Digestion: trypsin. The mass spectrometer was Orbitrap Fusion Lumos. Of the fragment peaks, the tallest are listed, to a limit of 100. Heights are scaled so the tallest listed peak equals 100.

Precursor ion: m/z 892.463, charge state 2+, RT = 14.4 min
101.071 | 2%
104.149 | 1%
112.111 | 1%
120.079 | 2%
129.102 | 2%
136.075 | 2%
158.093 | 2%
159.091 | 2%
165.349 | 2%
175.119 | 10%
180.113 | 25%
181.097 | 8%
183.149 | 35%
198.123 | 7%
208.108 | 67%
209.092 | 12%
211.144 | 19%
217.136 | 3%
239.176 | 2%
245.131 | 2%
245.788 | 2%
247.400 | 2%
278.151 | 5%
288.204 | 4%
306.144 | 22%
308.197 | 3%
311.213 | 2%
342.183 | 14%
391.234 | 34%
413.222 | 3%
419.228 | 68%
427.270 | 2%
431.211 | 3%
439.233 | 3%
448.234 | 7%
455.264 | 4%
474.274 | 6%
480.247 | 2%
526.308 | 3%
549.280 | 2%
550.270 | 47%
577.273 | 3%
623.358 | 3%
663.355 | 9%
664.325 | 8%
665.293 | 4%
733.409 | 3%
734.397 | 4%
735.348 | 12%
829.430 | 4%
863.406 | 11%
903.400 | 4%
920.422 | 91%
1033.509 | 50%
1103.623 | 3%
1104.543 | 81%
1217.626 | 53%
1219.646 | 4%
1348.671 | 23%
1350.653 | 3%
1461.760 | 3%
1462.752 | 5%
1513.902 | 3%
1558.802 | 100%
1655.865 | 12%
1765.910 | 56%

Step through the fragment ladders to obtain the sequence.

For precursor m/z 892.463 and charge 2+: neutral mass 1782.911 Da.

y ladder, starting at 19.018 for water plus a proton, read from the C-terminus:
y1 175.119: +156.101 = R
y2 288.204: +113.085 = L/I
y3 448.234: +160.030 = C(+57.02)
y4 577.273: +129.039 = E
y6 735.348: +158.075 = a gap that may be A + S, or G + T (this step gives no order)
y7 863.406: +128.058 = Q
y8 920.422: +57.016 = G
y9 1033.509: +113.087 = L/I
y10 1104.543: +71.034 = A
y11 1217.626: +113.083 = L/I
y12 1348.671: +131.045 = M
y13 1461.760: +113.089 = L/I
y14 1558.802: +97.042 = P
y15 1655.865: +97.063 = P
Remainder from the last y ion to MH+: 128.05 = Q

Result: QPPLMLALGQ[158.075 Da]EC[Carbamidomethyl]LR, incomplete where a mass is shown. I and L are not distinguished.

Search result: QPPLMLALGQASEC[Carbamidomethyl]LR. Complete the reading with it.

The gap of 158.075 is AS, calculated 158.069.
Peptide mass: 1782.912 Da (calculated).

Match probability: 0.99
Ion assignments: 101.071 a1; 158.093 y1-NH3; 175.119 y1; 183.149 int(PL-CO); 198.123 a2; 208.108 b2-H2O; 209.092 b2-NH3; 211.144 int(PL); 217.136 int(LM-CO); 245.131 int(LM); 288.204 y2; 306.144 b3-NH3; 308.197 int(PPL); 342.183 int(PLM); 419.228 b4-NH3; 431.211 y3-NH3; 448.234 y3; 526.308 int(PLMLA); 549.280 b5-H2O; 550.270 b5-NH3; 577.273 y4; 623.358 int(PPLMLA); 663.355 b6-NH3; 733.409 b7-H2O; 734.397 b7-NH3; 735.348 y6; 863.406 y7; 903.400 y8-NH3; 920.422 y8; 1033.509 y9; 1104.543 y10; 1217.626 y11; 1348.671 y12; 1461.760 y13; 1462.752 y13 isotope; 1558.802 y14; 1655.865 y15